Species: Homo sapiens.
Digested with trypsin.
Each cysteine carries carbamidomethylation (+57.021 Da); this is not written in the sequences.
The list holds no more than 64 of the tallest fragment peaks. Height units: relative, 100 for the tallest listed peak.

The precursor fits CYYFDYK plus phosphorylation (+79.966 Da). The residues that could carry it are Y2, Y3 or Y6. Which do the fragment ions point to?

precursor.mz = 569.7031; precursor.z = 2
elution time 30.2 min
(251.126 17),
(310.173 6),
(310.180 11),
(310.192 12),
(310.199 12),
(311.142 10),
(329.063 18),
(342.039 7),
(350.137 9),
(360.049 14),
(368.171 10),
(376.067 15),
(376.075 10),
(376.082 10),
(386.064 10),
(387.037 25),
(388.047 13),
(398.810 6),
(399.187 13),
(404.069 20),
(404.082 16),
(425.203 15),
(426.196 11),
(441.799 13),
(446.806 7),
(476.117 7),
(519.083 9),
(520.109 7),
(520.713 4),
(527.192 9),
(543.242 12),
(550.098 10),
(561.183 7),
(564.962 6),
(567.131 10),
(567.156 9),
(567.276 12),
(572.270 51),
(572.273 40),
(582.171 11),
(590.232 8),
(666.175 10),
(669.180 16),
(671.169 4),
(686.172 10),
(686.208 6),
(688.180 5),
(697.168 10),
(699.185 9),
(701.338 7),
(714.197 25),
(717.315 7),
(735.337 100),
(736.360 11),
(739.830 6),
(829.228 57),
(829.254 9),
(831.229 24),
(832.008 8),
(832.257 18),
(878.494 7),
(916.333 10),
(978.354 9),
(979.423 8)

Fits Y2, not Y3: y(5) 2+ at 368.171, b(2) at 404.069 and y(5) at 735.337. The ions y(4) at 572.270, y(5) at 735.337 and b(5) at 829.228 fit Y2 and not Y6. The peptide is CY[Phospho]YFDYK, with the modification on Y2.

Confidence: confident, 99%
Annotated peaks: y(5) (735.337); b(5) (829.228); y(4) (572.270); b(4) (714.197); b(2) (404.069); y(3) (425.203); b(3) (567.131); b(2)-H2O (386.064); y(5) 2+ (368.171); a(2) (376.075); y(6) (978.354); y(5)-H2O (717.315); precursor-NH3 2+ (561.183); y(2) (310.173); a(4) (686.208); precursor-H3PO4 2+ (520.713)